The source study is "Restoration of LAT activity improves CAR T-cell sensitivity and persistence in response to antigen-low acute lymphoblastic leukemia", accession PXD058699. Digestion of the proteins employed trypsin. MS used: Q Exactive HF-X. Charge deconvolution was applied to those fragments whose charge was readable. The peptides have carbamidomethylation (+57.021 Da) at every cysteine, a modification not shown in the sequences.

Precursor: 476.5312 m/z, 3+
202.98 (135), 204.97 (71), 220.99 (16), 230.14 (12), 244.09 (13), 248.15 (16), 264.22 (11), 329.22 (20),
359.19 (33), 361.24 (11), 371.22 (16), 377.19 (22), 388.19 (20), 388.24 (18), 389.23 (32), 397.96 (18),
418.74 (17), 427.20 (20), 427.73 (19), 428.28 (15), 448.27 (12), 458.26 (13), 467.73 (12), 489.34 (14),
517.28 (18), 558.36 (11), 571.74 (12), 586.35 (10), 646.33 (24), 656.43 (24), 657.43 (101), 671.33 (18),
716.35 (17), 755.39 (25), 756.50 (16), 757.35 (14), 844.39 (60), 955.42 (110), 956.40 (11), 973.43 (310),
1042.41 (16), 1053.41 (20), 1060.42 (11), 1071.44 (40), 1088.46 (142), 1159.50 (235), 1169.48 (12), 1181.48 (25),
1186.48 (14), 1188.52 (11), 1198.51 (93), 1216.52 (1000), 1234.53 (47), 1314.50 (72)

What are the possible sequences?
1) LGADES[Phospho]EEEGRR - confident

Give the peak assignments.
244.09 int GAD | 371.22 y3-NH3 | 388.19 y6^2+ | 388.24 y3 | 517.28 y4 | 646.33 y5 | 757.35 y6-H2O | 844.39 y7-H3PO4 | 973.43 y8-H3PO4 | 1088.46 y9-H3PO4 | 1159.50 y10-H3PO4 | 1216.52 y11-H3PO4 | 1314.50 y11